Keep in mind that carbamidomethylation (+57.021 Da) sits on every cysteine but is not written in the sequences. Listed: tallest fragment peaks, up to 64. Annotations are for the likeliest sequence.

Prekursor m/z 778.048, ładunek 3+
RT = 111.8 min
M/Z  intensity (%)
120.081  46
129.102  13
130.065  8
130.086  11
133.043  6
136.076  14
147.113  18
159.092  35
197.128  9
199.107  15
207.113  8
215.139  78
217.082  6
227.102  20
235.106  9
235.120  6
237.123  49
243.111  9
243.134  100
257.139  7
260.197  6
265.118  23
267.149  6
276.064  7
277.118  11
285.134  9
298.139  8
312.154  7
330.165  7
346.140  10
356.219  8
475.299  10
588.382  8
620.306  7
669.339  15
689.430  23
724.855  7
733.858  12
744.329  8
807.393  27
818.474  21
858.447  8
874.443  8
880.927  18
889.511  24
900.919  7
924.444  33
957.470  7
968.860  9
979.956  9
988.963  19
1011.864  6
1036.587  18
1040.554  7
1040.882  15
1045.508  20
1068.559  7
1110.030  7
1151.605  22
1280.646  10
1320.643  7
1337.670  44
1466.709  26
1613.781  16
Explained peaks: {"y1+": 147.113, "y4+": 475.299, "y5+": 588.382, "y6+": 689.430, "y7+": 818.474, "y8+": 889.511, "y9+": 1036.587, "y10+": 1151.605, "y11+": 1280.646, "y12+": 1337.670, "y12++": 669.339, "y13+": 1466.709, "y13++": 733.858, "y14+": 1613.781, "y14++": 807.393, "y15++": 880.927, "y16++": 924.444, "y17++": 988.963, "y18++": 1045.508, "y19++": 1110.030, "b2+": 243.134, "b3+": 356.219, "y1-H2O+": 129.102, "y1-NH3+": 130.086, "y12-NH3+": 1320.643, "y13-H2O++": 724.855, "y17-H2O++": 979.956, "a2+": 215.139, "internal-SF-CO": 207.113, "internal-ES": 217.082, "internal-SF": 235.106, "internal-FE": 277.118, "internal-IES-H2O": 312.154, "internal-IES": 330.165, "imm F": 120.081}
First choice: IEIESFFEGEDFAETLTRAK
Conf.: 0.99
Modified residues: none
Formula: C105H158N24O36
Monoisotopic mass: 2331.1271 Da
Intensity explained: 68%
Bond coverage: 17 of 19
Observed mass: 2331.122 Da

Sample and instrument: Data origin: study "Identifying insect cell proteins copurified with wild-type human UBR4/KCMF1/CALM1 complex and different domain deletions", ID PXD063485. Sampled organism(s): Trichoplusia ni. The sample: strain: High Five cells; material: purified recombinant human UBR4/KCMF1/CALM1 complex with copurified insect proteins; extract: HisTrap affinity and size-exclusion purification. Enzymatic digestion was performed using trypsin. MS instrument: Orbitrap Exploris 480 | fragmentation: HCD.